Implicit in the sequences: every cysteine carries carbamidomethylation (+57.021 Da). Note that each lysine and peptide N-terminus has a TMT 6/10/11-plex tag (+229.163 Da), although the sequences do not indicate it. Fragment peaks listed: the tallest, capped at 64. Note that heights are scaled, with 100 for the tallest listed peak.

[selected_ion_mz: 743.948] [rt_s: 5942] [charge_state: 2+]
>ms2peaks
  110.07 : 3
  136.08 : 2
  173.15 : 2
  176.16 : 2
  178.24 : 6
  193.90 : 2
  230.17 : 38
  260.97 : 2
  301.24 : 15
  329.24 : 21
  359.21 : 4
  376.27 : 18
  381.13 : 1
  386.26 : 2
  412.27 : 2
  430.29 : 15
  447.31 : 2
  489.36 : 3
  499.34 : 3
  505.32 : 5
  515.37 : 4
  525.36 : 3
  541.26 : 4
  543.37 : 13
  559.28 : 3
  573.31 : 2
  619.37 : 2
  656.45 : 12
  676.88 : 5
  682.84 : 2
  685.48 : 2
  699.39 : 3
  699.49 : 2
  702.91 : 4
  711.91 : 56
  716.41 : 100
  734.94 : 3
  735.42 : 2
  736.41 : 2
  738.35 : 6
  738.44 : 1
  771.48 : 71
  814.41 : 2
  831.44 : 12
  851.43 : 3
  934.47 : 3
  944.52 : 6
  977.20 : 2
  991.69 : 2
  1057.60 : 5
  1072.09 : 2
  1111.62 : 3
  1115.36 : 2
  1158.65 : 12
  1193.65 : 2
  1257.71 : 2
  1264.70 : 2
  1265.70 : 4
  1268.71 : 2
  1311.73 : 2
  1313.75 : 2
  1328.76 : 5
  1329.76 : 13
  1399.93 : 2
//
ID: VTLLDPNEK 99%
Modified residues: only the fixed ones | Formula: C61[13C]8H117N13[15N]2O20 | Matched intensity: 68% | Cleavages seen: 8 of 8 | Protein's organism: Felis catus | Neutral mass: 1485.881 Da | Order taken from the database: none
Peak identities: y4+ at 716.41; b5+ at 771.48; intact tag at 230.17; b1+ at 329.24; y1+ at 376.27; a1+ at 301.24; b2+ at 430.29; b3+ at 543.37; y5+ at 831.44; y8+ at 1158.65; b4+ at 656.45; y6+ at 944.52; y7+ at 1057.60; y2+ at 505.32; a3+ at 515.37; precursor-H2O++ at 734.94; b3-H2O+ at 525.36; b8+ at 1111.62; y4-NH3+ at 699.39; y3+ at 619.37; b2-H2O+ at 412.27; y5-NH3+ at 814.41

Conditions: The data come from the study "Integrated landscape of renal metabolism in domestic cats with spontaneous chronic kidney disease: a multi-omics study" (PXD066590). The sample was taken from Felis catus. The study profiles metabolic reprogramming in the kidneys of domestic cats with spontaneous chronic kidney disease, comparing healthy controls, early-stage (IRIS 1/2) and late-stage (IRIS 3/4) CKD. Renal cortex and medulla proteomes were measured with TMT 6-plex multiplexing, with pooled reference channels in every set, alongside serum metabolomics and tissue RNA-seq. Conditions of this sample: material: kidney cortex. Peptides were produced with trypsin as the protease. Data were collected on Orbitrap Fusion Lumos.